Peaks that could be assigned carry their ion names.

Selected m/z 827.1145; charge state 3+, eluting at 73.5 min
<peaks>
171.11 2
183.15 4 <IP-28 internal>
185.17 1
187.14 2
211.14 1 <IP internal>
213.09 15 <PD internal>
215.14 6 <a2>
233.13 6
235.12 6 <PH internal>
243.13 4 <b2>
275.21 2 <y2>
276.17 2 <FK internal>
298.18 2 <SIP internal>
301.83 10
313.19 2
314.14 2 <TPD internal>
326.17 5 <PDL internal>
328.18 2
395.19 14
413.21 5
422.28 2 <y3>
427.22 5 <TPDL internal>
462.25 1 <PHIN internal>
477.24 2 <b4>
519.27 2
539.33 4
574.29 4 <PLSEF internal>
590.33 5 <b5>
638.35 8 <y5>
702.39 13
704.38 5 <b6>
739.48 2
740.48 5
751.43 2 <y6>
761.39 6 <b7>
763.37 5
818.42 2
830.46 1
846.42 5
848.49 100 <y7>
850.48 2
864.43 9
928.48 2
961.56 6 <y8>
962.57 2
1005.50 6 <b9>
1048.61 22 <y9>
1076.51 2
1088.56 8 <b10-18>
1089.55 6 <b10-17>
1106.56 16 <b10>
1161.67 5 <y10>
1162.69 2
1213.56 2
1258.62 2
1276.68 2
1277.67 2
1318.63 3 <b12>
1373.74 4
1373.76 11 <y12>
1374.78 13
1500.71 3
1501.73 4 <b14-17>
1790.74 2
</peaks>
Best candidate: LEPHINGPFTPDLSIPLSEFKK (99%)
Modified residues: none; Molecular formula: C116H179N27O33; Theoretical neutral mass: 2478.3159 Da; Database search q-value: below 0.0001; Observed mass: 2478.322 Da

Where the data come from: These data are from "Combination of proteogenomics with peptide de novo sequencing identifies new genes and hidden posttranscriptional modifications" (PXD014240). Derived from Sordaria macrospora. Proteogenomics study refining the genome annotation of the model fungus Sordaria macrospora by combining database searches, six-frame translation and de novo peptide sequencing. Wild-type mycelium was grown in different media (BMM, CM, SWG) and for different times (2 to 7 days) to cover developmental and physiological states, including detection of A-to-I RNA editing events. Recorded for this sample: strain: R19027 (wild type); genotype: wild type; genome: PRJNA391581; material: mycelium; time: 7 days; medium: BMM liquid medium; method: trypsin digestion, pH 8. Proteins were subjected to digestion with trypsin.